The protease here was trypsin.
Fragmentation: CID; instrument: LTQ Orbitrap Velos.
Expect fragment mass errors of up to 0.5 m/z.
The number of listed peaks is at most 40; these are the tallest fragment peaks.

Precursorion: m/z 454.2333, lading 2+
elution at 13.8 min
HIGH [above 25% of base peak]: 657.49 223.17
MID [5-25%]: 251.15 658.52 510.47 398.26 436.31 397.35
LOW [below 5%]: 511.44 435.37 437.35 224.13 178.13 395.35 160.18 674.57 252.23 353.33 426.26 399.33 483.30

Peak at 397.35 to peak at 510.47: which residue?
gap=113.12; residue=leucine or isoleucine (L/I); residue mass=113.08

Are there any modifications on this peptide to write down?
Negative.

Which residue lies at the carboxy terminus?
Lysine (K).

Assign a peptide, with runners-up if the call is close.
1) YSFLYSK | secure

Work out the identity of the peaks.
397.35 [y_3], 510.47 [y_4], 657.49 [y_5], 251.15 [b_2], 398.26 [b_3], 223.17 [a_2], 399.33 [b_3 iso1], 658.52 [y_5 iso1]